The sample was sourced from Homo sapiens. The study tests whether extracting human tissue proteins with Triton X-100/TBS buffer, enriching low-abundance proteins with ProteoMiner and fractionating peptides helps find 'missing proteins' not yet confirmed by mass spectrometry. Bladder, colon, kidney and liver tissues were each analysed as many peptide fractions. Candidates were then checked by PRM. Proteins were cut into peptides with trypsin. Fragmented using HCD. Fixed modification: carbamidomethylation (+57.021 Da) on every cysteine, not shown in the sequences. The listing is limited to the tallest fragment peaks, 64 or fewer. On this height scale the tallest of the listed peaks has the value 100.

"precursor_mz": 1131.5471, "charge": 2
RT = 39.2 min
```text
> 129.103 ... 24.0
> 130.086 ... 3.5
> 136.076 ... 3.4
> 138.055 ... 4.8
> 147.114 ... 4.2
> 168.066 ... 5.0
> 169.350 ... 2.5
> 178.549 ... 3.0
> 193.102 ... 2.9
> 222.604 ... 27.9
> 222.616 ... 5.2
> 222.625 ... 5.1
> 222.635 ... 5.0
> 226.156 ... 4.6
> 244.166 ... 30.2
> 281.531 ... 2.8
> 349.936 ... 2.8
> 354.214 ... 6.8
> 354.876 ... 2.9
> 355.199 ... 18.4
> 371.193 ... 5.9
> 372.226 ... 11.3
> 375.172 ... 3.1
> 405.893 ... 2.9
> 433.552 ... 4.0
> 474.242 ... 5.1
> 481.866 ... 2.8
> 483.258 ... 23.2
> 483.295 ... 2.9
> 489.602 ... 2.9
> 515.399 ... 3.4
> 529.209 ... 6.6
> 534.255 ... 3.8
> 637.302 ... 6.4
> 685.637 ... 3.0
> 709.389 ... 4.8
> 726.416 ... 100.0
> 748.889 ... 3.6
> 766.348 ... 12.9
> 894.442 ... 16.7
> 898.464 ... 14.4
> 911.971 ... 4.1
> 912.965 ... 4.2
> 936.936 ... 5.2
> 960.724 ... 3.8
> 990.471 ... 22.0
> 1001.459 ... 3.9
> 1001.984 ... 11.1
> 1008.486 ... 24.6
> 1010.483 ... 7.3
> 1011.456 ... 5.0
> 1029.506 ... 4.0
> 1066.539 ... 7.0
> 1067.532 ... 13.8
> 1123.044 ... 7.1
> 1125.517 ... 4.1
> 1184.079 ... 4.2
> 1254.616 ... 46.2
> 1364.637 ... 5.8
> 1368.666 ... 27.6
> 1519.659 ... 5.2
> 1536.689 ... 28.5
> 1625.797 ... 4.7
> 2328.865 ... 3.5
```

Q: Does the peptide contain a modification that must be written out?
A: No, none to report.

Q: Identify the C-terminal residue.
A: K (lysine).

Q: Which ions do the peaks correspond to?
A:
mz,ion
147.114,y1 +K
244.166,y2 +P
372.226,y3 +Q
726.416,y7
898.464,y9 +GD
1029.506,y10 +M
1254.616,y12 +PQ
1368.666,y13 +N
748.889,y14 2+ +K
1625.797,y15 +E
1001.984,y18 2+ +DVY
375.172,b3 +MKD
474.242,b4 +V
637.302,b5 +Y
766.348,b6 +E
894.442,b7 +K
1008.486,b8 +N
1364.637,b11 +PQM
1536.689,b13 +GD
129.103,y1-H2O
130.086,y1-NH3
226.156,y2-H2O
354.214,y3-H2O
355.199,y3-NH3
709.389,y7-NH3
990.471,b8-H2O
1519.659,b13-NH3
936.936,b17-H2O 2+
1001.459,b18-NH3 2+
1123.044,precursor-NH3 2+
483.258,int(PGSLQ)
529.209,int(PQMGD)
136.076,immonium Y

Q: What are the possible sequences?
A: MKDVYEKNPQMGDPGSLQPK [0.99]

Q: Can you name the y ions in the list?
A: y1, y2, y3, y7, y9, y10, y12, y13, y14, y15 and y18.

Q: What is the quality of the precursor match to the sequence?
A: Expected m/z 1131.5483; deviation -1.1 ppm.

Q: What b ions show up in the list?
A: b3, b4, b5, b6, b7, b8, b11 and b13.